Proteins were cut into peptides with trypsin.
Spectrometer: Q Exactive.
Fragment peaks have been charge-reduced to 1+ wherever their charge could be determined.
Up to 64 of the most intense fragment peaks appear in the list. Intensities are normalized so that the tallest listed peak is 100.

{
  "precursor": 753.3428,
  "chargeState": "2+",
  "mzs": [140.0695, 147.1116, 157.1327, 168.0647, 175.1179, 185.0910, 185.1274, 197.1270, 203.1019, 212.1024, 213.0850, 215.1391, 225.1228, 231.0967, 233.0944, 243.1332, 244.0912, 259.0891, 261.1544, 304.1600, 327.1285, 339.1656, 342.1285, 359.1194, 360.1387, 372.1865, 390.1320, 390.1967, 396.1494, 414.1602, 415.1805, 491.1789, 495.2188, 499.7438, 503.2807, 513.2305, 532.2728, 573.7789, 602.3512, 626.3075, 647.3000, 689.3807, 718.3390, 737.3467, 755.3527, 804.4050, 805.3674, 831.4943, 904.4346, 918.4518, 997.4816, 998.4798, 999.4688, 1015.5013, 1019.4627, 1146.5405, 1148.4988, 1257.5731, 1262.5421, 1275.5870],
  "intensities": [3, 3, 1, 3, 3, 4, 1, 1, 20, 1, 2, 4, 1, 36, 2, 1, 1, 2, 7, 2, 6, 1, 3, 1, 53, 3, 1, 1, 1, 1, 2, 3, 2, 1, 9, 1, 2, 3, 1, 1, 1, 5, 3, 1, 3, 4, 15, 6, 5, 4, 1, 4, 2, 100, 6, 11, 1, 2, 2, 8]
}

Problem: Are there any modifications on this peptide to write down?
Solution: No, none to report.

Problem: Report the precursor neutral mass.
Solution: 1504.671 Da, where the mass equals 2 times (m/z − 1.00728).

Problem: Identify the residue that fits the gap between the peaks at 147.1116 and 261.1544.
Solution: That is a gap of 114.0428, so it matches asparagine (N) (residue mass 114.0429).

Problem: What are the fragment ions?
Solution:
147.1116,y1
261.1544,y2
390.1967,y3
503.2807,y4
602.3512,y5
689.3807,y6
804.4050,y7
918.4518,y8
1015.5013,y9
1146.5405,y10
573.7789,y10^2
1275.5870,y11
231.0967,b2
360.1387,b3
491.1789,b4
372.1865,y3-H2O
998.4798,y9-NH3
499.7438,y9-NH3^2
1257.5731,y11-H2O
213.0850,b2-H2O
342.1285,b3-H2O
203.1019,a2
212.1024,int PN
215.1391,int LE-CO
225.1228,int LE-H2O
243.1332,int LE
244.0912,int EN
259.0891,int EE
327.1285,int PND
390.1320,int EEM
414.1602,int PNDS
513.2305,int PNDSV
626.3075,int PNDSVL

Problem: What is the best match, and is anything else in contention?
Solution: TEEMPNDSVLENK - confident

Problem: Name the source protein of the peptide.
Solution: Nuclear autoantigenic sperm protein (NASP, P49321), residues 490 to 502.

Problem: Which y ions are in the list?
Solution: y1, y2, y3, y4, y5, y6, y7, y8, y9, y10 and y11.

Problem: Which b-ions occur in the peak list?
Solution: b2, b3 and b4.